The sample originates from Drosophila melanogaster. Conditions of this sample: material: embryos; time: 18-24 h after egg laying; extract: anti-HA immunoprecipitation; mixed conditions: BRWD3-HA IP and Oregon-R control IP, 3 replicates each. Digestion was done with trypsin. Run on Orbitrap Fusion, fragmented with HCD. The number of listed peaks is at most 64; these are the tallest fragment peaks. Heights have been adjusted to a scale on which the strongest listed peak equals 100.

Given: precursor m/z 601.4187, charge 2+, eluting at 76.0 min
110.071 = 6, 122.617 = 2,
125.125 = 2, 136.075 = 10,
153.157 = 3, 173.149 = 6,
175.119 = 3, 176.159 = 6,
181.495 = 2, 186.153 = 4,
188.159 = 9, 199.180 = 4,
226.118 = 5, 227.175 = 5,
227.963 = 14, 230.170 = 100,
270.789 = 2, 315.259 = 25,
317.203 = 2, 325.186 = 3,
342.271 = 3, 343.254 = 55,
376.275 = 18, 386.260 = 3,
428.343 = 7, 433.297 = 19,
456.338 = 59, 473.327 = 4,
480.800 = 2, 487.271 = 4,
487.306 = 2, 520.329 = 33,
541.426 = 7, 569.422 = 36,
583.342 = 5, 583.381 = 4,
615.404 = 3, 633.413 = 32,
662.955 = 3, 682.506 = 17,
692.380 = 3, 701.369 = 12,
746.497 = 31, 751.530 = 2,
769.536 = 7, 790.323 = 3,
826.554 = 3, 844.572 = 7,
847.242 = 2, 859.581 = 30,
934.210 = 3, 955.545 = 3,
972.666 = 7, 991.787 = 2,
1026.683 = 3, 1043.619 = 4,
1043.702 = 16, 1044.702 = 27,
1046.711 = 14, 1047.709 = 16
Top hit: [TMT6plex]-LLILSGK[TMT6plex] (firm)
Chemical formula: C51[13C]8H106N10[15N]2O13 | Intensity explained: 68% | Bond coverage: 6 of 6 | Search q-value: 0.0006 | From protein: Cytosolic Fe-S cluster assembly factor Nubp1 homolog (Nubp1, Q9VJI9) | Measured neutral mass: 1200.823 Da | Order not fixed by the main ion series: none
Assignments: internal LI-CO = 199.180; internal LI = 227.175; whole tag = 230.170; a1+ = 315.259; b1+ = 343.254; y1+ = 376.275; a2+ = 428.343; y2+ = 433.297; b2+ = 456.338; y3+ = 520.329; a3+ = 541.426; b3+ = 569.422; y4-H2O+ = 615.404; y4+ = 633.413; b4+ = 682.506; y5+ = 746.497; b5-H2O+ = 751.530; b5+ = 769.536; b6+ = 826.554; y6+ = 859.581